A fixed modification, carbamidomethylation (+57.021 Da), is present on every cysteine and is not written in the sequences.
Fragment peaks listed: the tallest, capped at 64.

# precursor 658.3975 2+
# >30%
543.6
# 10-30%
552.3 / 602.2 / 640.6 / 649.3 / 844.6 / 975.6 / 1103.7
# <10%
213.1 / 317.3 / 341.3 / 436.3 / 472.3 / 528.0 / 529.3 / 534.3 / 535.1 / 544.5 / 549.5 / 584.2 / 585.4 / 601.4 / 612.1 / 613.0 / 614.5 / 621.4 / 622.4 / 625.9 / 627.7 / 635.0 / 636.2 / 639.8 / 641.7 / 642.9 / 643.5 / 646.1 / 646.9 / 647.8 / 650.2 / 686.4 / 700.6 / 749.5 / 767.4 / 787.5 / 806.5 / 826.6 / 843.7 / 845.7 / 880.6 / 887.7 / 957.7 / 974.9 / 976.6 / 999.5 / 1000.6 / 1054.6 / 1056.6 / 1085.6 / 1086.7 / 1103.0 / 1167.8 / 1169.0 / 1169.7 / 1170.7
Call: IVQMGTHILGIK[Label:13C(6)]
Estimated confidence: 99%
PTMs: a heavy SILAC label on K12; Intensity explained: 66%; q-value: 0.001; Measured neutral mass: 1314.780 Da
Peaks accounted for:
m/z 213.1: b2
m/z 341.3: b3
m/z 436.3: y4
m/z 472.3: b4
m/z 529.3: b5
m/z 543.6: y10-H2O^2
m/z 549.5: y5
m/z 552.3: y10^2
m/z 602.2: y11^2
m/z 649.3: parent-H2O^2
m/z 686.4: y6
m/z 767.4: b7
m/z 787.5: y7
m/z 826.6: y8-H2O
m/z 844.6: y8
m/z 845.7: y8 M+1
m/z 880.6: b8
m/z 975.6: y9
m/z 1085.6: y10-H2O
m/z 1086.7: y10-NH3
m/z 1103.7: y10

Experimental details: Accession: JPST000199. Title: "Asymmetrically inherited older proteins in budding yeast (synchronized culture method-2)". Taxon: Saccharomyces cerevisiae. The sample: run type: fraction series; material: mother cells; time: one synchronized cell cycle from virgin G1 cells; fraction: 23. The protease used was trypsin. The spectra were recorded on LTQ Orbitrap. Expect fragment mass errors of up to 0.5 m/z.